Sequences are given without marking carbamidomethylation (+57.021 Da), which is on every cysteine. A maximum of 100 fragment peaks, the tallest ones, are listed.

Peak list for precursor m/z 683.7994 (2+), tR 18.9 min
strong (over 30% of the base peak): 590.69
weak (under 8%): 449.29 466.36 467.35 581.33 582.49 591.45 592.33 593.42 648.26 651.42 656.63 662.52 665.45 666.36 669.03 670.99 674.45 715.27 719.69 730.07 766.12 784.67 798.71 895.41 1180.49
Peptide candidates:
1. SVPGMENAQM(ox)MR (confidence 50%)
2. SVPGMENAQMM(ox)R (confidence 40%)
Same sequence; the site is what is uncertain.
Species: Trichococcus patagoniensis | Precursor neutral mass: 1365.584 Da
Peak identities (best match): 590.69 (y10++), 1180.49 (y10), 715.27 (b7)

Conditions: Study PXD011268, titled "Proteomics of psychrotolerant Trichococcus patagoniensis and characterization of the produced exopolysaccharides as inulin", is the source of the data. organism=Trichococcus patagoniensis. Proteins were digested with trypsin. Instrument = LTQ Orbitrap; fragmentation = CID. The fragment scans are low resolution (about ±0.5 m/z).